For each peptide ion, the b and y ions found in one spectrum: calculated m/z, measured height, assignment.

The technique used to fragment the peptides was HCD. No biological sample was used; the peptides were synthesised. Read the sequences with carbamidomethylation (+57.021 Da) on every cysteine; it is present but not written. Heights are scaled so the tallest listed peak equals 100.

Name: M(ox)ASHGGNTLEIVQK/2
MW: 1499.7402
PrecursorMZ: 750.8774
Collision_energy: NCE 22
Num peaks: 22
147.113 34 y1
219.080 20 b2
275.171 70 y2
306.112 18 b3
374.240 80 y3
443.171 43 b4
487.324 48 y4
507.719 86 b10++
564.261 59 b11++
598.325 52 y11++
613.795 52 b12++
616.366 20 y5
641.841 86 y12++
677.825 16 b13++
885.388 18 b9
1001.563 27 y9
1014.431 73 b10
1058.584 70 y10
1127.515 86 b11
1195.643 32 y11
1226.583 100 b12
1354.642 43 b13

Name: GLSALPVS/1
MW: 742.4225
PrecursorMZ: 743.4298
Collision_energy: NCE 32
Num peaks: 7
171.113 6 b2
205.118 4 y2
258.145 13 b3
302.171 100 y3
329.182 59 b4
415.255 11 y4
442.266 15 b5

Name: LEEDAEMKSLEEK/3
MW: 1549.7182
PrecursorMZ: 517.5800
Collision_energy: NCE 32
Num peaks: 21
147.113 39 y1
243.134 63 b2
276.155 55 y2
367.208 3 y6++
372.177 4 b3
405.198 11 y3
432.728 15 y7++
487.203 2 b4
497.250 8 y8++
518.282 33 y4
532.768 46 y9++
590.282 46 y10++
605.314 59 y5
654.803 100 y11++
719.324 88 y12++
733.409 36 y6
864.450 38 y7
993.492 17 y8
1033.451 8 b9
1064.529 12 y9
1179.556 11 y10

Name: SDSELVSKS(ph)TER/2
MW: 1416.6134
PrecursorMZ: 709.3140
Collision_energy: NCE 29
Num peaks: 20
175.119 28 y1
203.066 21 b2
290.098 24 b3
304.162 7 y2
405.209 21 y3
419.141 75 b4
443.705 5 y7++
500.247 25 y8++
532.225 82 b5
564.768 7 y9++
572.208 22 y4
608.284 76 y10++
631.293 35 b6
665.798 10 y11++
700.303 75 y5
718.325 10 b7
787.335 100 y6
846.420 12 b8
886.403 65 y7
999.487 27 y8

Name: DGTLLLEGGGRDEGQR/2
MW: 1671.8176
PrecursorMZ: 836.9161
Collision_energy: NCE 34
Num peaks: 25
173.056 2 b2
175.119 32 y1
274.103 29 b3
360.199 26 y3
387.187 16 b4
437.710 2 y8++
466.221 36 y9++
489.242 49 y4
500.271 12 b5
530.742 4 y10++
587.284 6 y11++
604.269 9 y5
613.356 3 b6
643.826 7 y12++
700.368 5 y13++
779.403 100 y15++
931.434 7 y9
1060.477 5 y10
1069.564 10 b11
1173.561 5 y11
1184.591 20 b12
1286.645 3 y12
1313.633 6 b13
1370.655 2 b14
1498.713 6 b15